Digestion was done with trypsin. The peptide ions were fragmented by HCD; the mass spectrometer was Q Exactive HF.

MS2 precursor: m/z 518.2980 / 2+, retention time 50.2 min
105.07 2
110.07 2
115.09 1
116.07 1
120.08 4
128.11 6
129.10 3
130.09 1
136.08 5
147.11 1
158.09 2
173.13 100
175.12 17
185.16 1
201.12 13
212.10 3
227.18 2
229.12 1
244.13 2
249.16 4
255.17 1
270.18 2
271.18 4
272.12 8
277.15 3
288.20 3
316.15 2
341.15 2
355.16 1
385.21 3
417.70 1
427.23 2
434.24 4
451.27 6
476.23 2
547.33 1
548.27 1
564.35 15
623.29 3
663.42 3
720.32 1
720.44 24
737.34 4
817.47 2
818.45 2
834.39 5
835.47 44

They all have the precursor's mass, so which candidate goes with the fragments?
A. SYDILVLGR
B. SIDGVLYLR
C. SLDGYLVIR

Answer: B

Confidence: 0.99
Fragment matches:
y1	175.12
y2	288.20
y3	451.27
y4	564.35
y5	663.42
y6	720.44
y7	835.47
b2	201.12
b3	316.15
y1-NH3	158.09
y2-NH3	271.18
y3-NH3	434.24
y4-NH3	547.33
y7-NH3	818.45
b4-H2O	355.16
a2	173.13
internal ID	229.12
internal LY-CO	249.16
internal GVL	270.18
internal DGV	272.12
internal LY	277.15
internal IDGV	385.21
imm(Y)	136.08